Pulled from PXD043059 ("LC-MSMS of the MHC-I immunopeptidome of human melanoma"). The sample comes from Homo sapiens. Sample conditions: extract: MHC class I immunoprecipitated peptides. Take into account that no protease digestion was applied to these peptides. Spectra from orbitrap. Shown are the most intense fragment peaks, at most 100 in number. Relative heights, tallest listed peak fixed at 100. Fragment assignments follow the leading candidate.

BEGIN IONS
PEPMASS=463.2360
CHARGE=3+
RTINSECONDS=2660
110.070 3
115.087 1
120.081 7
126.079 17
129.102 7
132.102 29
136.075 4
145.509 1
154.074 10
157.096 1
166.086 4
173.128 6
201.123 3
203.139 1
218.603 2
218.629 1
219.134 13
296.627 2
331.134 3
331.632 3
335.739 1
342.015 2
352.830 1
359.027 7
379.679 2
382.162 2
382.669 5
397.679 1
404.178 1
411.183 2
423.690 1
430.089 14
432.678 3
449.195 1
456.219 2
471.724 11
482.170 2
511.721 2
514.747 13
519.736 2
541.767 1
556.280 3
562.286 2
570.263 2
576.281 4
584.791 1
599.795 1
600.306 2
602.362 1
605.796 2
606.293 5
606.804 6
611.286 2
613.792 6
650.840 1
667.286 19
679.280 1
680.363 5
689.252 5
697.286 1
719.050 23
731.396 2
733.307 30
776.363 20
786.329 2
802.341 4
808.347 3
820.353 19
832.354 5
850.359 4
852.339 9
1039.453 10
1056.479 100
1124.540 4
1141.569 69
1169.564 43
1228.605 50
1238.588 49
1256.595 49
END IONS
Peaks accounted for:
132.102 y1 +L
219.134 y2 +S
602.362 y5 +RNL
456.219 b4
570.263 b5 +N
786.329 b7 +SE
471.724 b8²⁺ +R
1056.479 b9 +N
1169.564 b10 +L
1256.595 b11 +S
201.123 y2-H2O
1039.453 b9-NH3
519.736 b9-H2O²⁺
576.281 b10-H2O²⁺
1238.588 b11-H2O
157.096 a2
1141.569 a10
1228.605 a11
Peptide matches:
- SPRDNSERNLSL: almost certain, 99%
Modifications: none
Calculated monoisotopic mass: 1386.6852 Da
Share of listed intensity explained: 58%
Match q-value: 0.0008
From protein: Protein prune homolog 2 (PRUNE2, Q8WUY3)
Position in protein: 576-587
Protein's organism: Homo sapiens
Order taken from the database: S1-D4, S6-E7